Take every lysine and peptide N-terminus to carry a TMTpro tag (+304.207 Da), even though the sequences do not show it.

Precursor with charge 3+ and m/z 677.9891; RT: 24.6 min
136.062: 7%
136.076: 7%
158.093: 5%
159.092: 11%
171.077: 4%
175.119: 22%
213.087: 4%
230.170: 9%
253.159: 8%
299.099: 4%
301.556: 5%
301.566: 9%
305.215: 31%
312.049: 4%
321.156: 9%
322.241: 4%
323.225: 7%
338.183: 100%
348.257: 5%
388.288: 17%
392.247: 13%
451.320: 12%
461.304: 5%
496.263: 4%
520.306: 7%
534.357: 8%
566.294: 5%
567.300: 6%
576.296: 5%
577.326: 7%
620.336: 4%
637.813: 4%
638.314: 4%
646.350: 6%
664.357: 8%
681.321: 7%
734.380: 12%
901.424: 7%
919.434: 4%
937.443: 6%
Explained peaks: y1+ +K = 451.320; b1+ +S = 392.247; b2+ +Q = 520.306; b3+ +G = 577.326; b4+ +S = 664.357; y2-CH4SO+ = 534.357; b4-H2O+ = 646.350; immonium W = 159.092; whole tag = 305.215
Interpretation: SQGSTS[+79.9663]NSDWM[+15.9949]K
ID confidence: 35%
Other candidates: SQGSTSNS[+79.9663]DWM[+15.9949]K 30%; SQGST[+79.9663]SNSDWM[+15.9949]K 20%; other 15%
Protein: Microtubule-associated protein 1B (Map1b, P14873)
Measured neutral mass: 2030.945 Da

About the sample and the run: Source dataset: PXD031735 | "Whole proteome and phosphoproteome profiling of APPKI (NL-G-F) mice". The specimen is from Mus musculus. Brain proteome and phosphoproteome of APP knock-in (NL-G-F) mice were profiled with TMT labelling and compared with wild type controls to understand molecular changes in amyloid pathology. Sample conditions: material: brain. The proteins had been digested by trypsin. Peptides were fragmented with HCD and the spectra were recorded on Q Exactive HF.